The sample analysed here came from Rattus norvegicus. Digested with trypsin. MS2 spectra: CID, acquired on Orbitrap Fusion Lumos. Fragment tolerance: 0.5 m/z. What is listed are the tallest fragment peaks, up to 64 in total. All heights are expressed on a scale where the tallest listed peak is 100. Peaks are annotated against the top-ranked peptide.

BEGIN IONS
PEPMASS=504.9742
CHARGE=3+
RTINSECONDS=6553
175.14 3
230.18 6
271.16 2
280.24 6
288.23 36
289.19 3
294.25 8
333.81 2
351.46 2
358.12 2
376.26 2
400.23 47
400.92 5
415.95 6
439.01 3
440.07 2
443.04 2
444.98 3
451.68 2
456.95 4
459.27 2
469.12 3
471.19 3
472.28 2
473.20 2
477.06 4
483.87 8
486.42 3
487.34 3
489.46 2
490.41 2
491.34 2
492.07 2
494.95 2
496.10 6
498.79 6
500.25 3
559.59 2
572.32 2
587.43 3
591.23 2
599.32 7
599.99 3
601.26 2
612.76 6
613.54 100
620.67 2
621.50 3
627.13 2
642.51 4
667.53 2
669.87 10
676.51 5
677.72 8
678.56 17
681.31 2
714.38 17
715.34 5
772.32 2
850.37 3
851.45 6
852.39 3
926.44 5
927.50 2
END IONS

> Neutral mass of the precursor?
The expression (m/z − 1.00728) × 3 evaluates to 1511.901 Da.

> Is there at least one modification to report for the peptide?
Yes, it bears a TMT 6/10/11-plex tag on the N-terminus and a TMT 6/10/11-plex tag on K1.

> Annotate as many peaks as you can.
175.14	y(1)
288.23	y(2)
601.26	y(5)
714.38	y(6)
926.44	y(8)
587.43	b(1)
294.25	b(1)++
400.23	b(3)++
456.95	b(4)++
613.54	b(7)++
669.87	b(8)++
715.34	y(6) isotope
927.50	y(8) isotope

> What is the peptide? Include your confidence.
[TMT6plex]-K[TMT6plex]PDLSPELR
Reliability: almost certain

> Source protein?
Alpha-1-acid glycoprotein (Orm1, P02764), residues 148 to 156.

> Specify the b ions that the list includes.
b1, b3, b4, b7 and b8.